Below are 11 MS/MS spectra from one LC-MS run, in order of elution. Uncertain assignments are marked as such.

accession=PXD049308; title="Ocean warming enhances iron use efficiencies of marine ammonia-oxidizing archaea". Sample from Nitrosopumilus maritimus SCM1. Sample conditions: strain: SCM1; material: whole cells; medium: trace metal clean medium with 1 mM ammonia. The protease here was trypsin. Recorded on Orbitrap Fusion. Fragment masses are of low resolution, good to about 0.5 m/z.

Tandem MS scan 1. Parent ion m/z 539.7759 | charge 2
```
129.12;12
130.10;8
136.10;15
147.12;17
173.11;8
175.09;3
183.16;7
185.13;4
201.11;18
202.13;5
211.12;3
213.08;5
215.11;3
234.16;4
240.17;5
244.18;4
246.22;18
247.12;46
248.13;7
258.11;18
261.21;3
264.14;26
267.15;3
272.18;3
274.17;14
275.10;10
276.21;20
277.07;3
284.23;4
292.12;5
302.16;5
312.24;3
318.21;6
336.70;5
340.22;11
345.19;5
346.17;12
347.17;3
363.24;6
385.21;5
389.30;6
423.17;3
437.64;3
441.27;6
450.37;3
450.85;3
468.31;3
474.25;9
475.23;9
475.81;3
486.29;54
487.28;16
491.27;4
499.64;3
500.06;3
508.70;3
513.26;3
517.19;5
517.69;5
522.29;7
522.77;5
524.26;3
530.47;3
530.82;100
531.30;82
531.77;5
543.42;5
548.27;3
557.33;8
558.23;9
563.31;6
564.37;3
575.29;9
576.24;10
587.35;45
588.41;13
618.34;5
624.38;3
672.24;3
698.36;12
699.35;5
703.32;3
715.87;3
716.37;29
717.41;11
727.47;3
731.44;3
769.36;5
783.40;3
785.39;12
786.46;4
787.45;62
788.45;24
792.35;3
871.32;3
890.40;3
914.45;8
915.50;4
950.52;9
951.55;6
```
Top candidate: QYAETPIEK (prob. 99%)
Order not fixed by the main ion series: none
Fragment matches: precursor-H2O²⁺ at 530.82, y7 at 787.45, y4 at 486.29, y5 at 587.35, y6 at 716.37, a2 at 264.14, y7+i at 788.45, y2 at 276.21, y2-H2O at 258.11, y1 at 147.12, y4+i at 487.28, immonium Y at 136.10, b2-H2O at 274.17, y5+i at 588.41, y1-H2O at 129.12, b7-H2O at 785.39, b3-NH3 at 346.17, y6-H2O at 698.36, y6+i at 717.41, b5-NH3 at 576.24, b5-H2O at 575.29, y8 at 950.52, b4-H2O at 474.25, b8-H2O at 914.45, b3 at 363.24, y3 at 389.30, y8+i at 951.55, b3-H2O at 345.19, b2 at 292.12, b6-H2O at 672.24, y4-H2O at 468.31

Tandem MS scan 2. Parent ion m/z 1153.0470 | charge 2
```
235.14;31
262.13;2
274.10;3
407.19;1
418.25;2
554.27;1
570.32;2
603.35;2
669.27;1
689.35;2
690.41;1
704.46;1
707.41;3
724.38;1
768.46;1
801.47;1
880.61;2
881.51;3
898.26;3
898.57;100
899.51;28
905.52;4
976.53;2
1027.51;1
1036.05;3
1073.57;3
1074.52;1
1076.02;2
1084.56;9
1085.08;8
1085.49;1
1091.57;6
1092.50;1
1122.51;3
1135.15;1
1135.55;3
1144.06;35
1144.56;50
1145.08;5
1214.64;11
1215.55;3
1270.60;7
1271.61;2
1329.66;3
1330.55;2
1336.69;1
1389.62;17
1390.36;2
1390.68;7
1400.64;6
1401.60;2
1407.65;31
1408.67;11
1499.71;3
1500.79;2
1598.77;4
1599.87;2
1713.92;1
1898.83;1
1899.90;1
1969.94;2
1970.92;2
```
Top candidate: HPTAGQDVVADSNDPPTGQGVSR (prob. 99%)
Order not fixed by the main ion series: T3-A4, G5-D7, S12-D14, P16-T17, G18-Q19, G20-R23
Fragment matches: y9 at 898.57, precursor-H2O²⁺ at 1144.06, b2 at 235.14, b14 at 1407.65, y9+i at 899.51, b14-H2O at 1389.62, y12 at 1214.64, b14+i at 1408.67, y22²⁺ at 1084.56, b11 at 1091.57, y14 at 1400.64, y16 at 1598.77, b9 at 905.52, y15 at 1499.71, y13 at 1329.66, y12+i at 1215.55, y9-NH3 at 881.51, y21²⁺ at 1036.05, b11-H2O at 1073.57, b7 at 707.41, y6 at 603.35, y16+i at 1599.87, b7-H2O at 689.35, y14+i at 1401.60, y13+i at 1330.55, b10 at 976.53, y15+i at 1500.79, y4 at 418.25, y8 at 801.47, b4 at 407.19, b11+i at 1092.50

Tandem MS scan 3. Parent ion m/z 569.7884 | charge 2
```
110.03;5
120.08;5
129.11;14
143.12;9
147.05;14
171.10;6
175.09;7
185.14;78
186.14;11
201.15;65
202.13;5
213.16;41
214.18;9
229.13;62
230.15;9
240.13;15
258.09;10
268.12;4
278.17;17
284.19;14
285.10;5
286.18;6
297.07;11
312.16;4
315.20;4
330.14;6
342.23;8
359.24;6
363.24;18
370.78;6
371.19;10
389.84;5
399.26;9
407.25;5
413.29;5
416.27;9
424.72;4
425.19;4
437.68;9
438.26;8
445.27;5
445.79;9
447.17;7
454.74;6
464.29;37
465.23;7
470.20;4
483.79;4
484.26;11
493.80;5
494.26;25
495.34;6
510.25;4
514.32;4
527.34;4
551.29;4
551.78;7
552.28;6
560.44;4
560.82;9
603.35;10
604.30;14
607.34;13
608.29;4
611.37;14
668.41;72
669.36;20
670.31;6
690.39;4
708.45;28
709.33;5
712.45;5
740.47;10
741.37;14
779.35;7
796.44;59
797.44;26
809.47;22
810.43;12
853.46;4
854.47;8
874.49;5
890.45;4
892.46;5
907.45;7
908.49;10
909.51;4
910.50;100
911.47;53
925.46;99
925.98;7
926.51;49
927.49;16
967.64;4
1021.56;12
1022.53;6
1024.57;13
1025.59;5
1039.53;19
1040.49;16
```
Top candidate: VETTTISEMK (prob. 99%)
Order not fixed by the main ion series: none
Fragment matches: y8 at 910.50, a2 at 201.15, b2 at 229.13, y8+i at 911.47, y6 at 708.45, y4 at 494.26, y7 at 809.47, y9 at 1039.53, y2 at 278.17, y1-H2O at 129.11, y1 at 147.05, y5 at 607.34, y7+i at 810.43, y9-H2O at 1021.56, precursor-H2O²⁺ at 560.82, y4+i at 495.34, b3 at 330.14, y3 at 407.25, y6+i at 709.33, b4-H2O at 413.29, y8-H2O at 892.46, y6-H2O at 690.39, y5+i at 608.29, b3-H2O at 312.16, b5-H2O at 514.32

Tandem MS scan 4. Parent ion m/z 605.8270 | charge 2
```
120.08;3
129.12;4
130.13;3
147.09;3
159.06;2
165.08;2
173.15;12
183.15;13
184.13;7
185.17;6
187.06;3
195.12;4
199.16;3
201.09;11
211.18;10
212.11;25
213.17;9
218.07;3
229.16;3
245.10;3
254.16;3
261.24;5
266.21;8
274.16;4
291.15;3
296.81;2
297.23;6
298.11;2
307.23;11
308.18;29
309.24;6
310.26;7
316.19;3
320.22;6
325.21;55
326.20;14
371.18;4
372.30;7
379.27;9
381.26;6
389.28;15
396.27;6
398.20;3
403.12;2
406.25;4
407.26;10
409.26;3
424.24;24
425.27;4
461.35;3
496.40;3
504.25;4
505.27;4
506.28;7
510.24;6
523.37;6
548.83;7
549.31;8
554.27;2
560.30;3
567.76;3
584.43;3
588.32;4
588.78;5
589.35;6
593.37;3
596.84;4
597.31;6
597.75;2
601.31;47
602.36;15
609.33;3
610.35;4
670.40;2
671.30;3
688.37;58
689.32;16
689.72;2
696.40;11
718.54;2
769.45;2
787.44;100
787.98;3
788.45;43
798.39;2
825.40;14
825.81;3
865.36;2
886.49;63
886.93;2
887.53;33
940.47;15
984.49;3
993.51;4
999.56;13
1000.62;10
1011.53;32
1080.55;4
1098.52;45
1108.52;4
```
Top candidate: NPLVVSPDQGGK (prob. 99%)
Order not fixed by the main ion series: N1-P2
Fragment matches: y8 at 787.44, y9 at 886.49, y7 at 688.37, b3 at 325.21, y6 at 601.31, b3-NH3 at 308.18, b2 at 212.11, b4 at 424.24, y7+i at 689.32, y4 at 389.28, y6+i at 602.36, y10 at 999.56, b3-H2O at 307.23, b4-NH3 at 407.26, y10+i at 1000.62, b5-NH3 at 506.28, b5 at 523.37, a4 at 396.27, a3 at 297.23, y3 at 261.24, b2-NH3 at 195.12, y1-H2O at 129.12, b4-H2O at 406.25, y4-H2O at 371.18, b5-H2O at 505.27, y5 at 504.25, b6 at 610.35, b4+i at 425.27, y7-NH3 at 671.30, y1 at 147.09, b6-NH3 at 593.37, y7-H2O at 670.40, y8-H2O at 769.45

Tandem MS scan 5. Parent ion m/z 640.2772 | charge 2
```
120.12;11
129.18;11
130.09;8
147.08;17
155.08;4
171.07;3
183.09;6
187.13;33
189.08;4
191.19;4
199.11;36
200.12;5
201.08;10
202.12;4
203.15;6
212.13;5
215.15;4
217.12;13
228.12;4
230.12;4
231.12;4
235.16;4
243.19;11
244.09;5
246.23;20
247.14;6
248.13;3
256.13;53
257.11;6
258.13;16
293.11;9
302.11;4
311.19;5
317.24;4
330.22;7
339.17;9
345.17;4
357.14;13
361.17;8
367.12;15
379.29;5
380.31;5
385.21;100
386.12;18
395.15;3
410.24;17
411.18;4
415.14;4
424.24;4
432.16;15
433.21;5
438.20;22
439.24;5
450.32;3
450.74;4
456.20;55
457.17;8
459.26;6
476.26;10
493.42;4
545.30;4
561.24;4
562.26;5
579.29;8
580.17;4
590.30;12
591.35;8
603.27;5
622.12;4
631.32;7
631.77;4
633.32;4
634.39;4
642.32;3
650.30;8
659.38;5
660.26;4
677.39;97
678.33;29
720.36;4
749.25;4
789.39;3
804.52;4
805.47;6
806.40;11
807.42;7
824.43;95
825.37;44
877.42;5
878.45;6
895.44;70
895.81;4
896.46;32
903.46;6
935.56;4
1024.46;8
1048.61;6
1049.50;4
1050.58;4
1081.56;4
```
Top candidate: EGDTVEDIC[Carbamidomethyl]NK (prob. 85%)
Order not fixed by the main ion series: E1-G2, V5-N10
Fragment matches: b4-H2O at 385.21, b2 at 187.13, b4-H2O+i at 386.12, y1 at 147.08, y2-H2O at 243.19, y1-H2O at 129.18, y7 at 877.42, b3 at 302.11

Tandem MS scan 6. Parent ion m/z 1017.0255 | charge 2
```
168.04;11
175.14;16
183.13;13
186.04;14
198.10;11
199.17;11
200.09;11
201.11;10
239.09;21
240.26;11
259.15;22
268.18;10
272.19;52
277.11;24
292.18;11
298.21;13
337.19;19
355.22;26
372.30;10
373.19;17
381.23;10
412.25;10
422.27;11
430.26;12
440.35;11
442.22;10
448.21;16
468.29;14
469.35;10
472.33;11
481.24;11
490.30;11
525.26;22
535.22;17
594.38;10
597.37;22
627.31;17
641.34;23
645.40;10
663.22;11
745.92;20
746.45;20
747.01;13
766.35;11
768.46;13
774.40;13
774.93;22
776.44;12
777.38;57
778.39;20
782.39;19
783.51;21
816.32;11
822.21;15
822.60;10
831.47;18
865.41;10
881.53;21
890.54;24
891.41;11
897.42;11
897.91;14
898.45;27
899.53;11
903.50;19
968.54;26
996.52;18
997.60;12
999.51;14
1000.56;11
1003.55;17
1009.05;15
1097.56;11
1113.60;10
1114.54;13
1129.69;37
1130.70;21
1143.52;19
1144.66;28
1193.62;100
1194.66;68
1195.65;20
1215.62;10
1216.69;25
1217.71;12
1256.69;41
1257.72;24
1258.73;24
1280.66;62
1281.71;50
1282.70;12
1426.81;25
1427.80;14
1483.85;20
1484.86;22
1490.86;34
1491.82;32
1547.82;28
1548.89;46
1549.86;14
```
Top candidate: EVGSLGPISPQSVM[Oxidation]YTVPR (prob. 99%)
Order not fixed by the main ion series: E1-S4, P7-I8, P10-Q11, M14-Y15, T16-V17
Fragment matches: y10 at 1193.62, y10+i at 1194.66, y11 at 1280.66, y2 at 272.19, y11+i at 1281.71, y13 at 1490.86, y13+i at 1491.82, y14 at 1547.82, b4-H2O at 355.22, y8 at 968.54, y10²⁺ at 597.37, b6-H2O at 525.26, y7 at 881.53, y13²⁺ at 745.92, y6 at 782.39, b4 at 373.19, y1 at 175.14, b5-H2O at 468.29, y14²⁺ at 774.40, y4 at 472.33, b3-H2O at 268.18

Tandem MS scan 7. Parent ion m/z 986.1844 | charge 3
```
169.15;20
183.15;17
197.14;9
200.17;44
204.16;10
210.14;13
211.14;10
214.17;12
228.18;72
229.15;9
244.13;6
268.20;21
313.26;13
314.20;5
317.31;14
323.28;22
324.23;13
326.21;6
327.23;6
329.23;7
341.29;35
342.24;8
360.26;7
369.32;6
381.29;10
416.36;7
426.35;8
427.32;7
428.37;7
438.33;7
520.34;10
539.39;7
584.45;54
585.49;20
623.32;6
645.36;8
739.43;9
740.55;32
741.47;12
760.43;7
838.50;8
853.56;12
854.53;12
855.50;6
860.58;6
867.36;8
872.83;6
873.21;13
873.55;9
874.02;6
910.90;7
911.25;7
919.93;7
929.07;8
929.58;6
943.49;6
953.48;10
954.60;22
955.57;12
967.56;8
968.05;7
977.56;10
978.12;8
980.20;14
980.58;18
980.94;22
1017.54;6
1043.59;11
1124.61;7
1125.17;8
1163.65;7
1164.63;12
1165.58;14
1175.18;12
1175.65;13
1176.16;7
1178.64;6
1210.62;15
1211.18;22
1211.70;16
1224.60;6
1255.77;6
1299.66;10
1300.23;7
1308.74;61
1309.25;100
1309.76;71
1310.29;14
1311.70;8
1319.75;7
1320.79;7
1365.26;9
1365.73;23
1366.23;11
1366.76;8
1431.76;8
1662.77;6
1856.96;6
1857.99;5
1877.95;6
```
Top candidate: QVIPVATYLDGEYDHSDVTIGVPAVIGK (prob. 99%)
Order not fixed by the main ion series: Q1-V2, Y8-D10, G11-H15, S16-V18, G21-V22, G27-K28
Fragment matches: b2 at 228.18, y25²⁺ at 1308.74, y6 at 584.45, a2 at 200.17, b3 at 341.29, y8 at 740.55, y10 at 954.60, b3-H2O at 323.28, y6+i at 585.49, precursor-H2O³⁺ at 980.58, y23²⁺ at 1210.62, y3 at 317.31, a3 at 313.26, b2-H2O at 210.14, y25³⁺ at 873.21, b8-H2O at 854.53, y9 at 853.56, y8+i at 741.47, y10+i at 955.57, y22²⁺ at 1175.18, y2 at 204.16, y19-H2O²⁺ at 977.56, b5-NH3 at 520.34, y26²⁺ at 1365.26, b25-H2O²⁺ at 1311.70, b9-H2O at 967.56, b13-H2O at 1431.76, y18²⁺ at 929.07, y21²⁺ at 1124.61, y4 at 416.36, b4 at 438.33, y5²⁺ at 244.13, y18 at 1856.96, y13 at 1255.77, y18+i at 1857.99

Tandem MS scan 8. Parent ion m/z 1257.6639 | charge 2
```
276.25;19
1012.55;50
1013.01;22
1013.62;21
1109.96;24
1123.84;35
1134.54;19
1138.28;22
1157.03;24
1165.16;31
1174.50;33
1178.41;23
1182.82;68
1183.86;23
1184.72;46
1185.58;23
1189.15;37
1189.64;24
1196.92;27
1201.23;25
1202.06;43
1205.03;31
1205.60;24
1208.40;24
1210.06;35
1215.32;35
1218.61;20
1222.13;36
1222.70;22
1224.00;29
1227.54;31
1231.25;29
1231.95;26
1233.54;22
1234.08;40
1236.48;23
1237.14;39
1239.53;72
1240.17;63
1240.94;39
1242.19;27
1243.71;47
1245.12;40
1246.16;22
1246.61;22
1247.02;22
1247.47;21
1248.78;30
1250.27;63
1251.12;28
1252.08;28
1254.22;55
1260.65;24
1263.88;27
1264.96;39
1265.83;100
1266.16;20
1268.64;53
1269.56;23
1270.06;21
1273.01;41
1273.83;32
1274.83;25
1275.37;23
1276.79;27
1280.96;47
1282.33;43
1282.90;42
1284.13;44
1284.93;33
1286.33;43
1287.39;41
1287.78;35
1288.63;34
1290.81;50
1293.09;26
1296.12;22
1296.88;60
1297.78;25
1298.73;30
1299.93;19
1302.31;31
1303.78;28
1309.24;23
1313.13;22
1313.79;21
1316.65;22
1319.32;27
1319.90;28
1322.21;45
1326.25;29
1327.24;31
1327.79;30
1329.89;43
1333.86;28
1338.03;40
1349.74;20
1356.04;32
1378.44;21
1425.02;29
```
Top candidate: MLISTDELNSILGDPNLILADTR (prob. 60%)
Fragment matches: y9 at 1012.55, y11 at 1184.72, precursor-H2O²⁺ at 1248.78, y11+i at 1185.58, y2 at 276.25

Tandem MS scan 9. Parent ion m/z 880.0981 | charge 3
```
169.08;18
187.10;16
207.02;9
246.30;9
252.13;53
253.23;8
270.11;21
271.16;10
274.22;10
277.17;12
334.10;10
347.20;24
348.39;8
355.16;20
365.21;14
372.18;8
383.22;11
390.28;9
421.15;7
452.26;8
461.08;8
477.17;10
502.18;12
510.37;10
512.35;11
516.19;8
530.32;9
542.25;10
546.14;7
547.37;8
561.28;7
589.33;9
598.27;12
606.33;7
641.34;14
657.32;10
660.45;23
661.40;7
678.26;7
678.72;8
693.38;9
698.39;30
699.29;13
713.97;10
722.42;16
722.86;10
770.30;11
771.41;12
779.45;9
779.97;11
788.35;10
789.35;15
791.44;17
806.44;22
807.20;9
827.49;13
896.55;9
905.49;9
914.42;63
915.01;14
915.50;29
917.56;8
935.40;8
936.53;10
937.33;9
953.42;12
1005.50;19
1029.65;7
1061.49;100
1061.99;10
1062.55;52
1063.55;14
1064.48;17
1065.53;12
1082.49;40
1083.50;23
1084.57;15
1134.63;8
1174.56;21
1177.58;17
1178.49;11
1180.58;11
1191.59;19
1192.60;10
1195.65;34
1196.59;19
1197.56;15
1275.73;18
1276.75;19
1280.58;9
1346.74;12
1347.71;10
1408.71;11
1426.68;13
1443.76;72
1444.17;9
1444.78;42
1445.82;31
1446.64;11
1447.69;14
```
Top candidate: QGGEFSSLFELPATIFSEGMYTVK (prob. 99%)
Order not fixed by the main ion series: Q1-E4, F5-S6, V23-K24
Fragment matches: y9 at 1061.49, y13 at 1443.76, y8 at 914.42, b10 at 1082.49, b11 at 1195.65, y6 at 698.39, y3 at 347.20, b10+i at 1083.50, b8 at 806.44, y10 at 1174.56, b4-NH3 at 355.16, b11+i at 1196.59, b2-NH3 at 169.08, y11 at 1275.73, b11-H2O at 1177.58, b10-H2O at 1064.48, y13²⁺ at 722.42, b8-NH3 or b15²⁺ at 789.35, y5 at 641.34, y6+i at 699.29, y13-NH3 at 1426.68, y7 at 827.49, b10-H2O+i at 1065.53, b9 at 953.42, b5-NH3 at 502.18, y12 at 1346.74, b11-H2O+i at 1178.49, y12+i at 1347.71, b8-H2O at 788.35, y4 at 510.37, y2 at 246.30, b7 at 693.38, b9-H2O at 935.40, b4 at 372.18, b6 at 606.33

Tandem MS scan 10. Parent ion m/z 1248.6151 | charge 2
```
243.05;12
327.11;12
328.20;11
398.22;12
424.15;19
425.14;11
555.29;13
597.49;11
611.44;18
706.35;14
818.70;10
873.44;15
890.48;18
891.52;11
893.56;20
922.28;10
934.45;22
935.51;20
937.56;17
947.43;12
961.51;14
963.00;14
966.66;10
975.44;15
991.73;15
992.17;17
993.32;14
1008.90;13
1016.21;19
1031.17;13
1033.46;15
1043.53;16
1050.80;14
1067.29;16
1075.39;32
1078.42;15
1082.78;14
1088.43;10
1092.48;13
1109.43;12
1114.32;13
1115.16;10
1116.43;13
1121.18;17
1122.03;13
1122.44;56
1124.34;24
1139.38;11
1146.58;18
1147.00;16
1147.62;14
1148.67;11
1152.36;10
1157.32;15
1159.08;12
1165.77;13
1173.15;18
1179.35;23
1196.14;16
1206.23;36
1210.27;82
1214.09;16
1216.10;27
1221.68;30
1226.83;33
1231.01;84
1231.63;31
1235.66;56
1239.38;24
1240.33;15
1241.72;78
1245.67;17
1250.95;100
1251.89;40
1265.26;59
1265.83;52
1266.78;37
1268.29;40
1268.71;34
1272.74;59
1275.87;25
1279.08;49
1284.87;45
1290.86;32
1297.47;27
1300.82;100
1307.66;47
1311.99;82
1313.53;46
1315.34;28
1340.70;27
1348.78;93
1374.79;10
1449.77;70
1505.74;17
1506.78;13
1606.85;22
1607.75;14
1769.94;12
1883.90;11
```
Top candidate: AQQGSAALYTMEVLVEVNGGMAEK (prob. 90%)
Order not fixed by the main ion series: A1-L8, E16-V17, N18-K24
Fragment matches: b11 at 1122.44, y15 at 1606.85, y9 at 934.45, y11 at 1146.58, b9 at 890.48, y12 at 1245.67, y14 at 1505.74, b9-NH3 at 873.44, y10 at 1033.46, b10 at 991.73, y7 at 706.35, y15+i at 1607.75, y14+i at 1506.78, y16 at 1769.94, b9+i at 891.52, y13 at 1374.79

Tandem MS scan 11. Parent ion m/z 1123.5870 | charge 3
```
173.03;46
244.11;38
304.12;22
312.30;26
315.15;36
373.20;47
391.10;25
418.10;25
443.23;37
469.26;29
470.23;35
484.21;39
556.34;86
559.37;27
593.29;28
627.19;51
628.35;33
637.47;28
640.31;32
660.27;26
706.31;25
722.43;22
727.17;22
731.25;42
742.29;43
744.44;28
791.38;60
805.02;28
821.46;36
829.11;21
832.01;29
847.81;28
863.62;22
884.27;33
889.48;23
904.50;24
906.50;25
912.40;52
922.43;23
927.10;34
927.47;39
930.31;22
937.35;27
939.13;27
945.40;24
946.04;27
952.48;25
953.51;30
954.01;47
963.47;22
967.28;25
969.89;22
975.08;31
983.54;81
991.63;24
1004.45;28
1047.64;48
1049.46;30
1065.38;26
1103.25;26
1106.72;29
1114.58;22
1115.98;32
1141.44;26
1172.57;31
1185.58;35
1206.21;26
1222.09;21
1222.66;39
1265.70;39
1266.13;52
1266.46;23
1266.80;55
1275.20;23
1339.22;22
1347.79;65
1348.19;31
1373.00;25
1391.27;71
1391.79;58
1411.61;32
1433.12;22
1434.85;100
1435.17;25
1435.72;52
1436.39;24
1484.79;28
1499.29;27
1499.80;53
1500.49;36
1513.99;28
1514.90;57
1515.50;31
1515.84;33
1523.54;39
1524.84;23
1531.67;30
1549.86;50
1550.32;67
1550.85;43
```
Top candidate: TAVTESSYSSDIFEPIKPVVTIDAGIEISTAK (prob. 90%)
Order not fixed by the main ion series: T1-A2, V3-T4, E5-Y8, S10-I16, P18-T21, A24-K32
Fragment matches: y24²⁺ at 1266.13, b4 at 373.20, b2 at 173.03, y23²⁺ at 1222.66, a3 at 244.11, y16²⁺ at 821.46, y15 at 1513.99, y7-NH3 at 744.44, y10 at 1004.45, y11²⁺ at 559.37, y9 at 889.48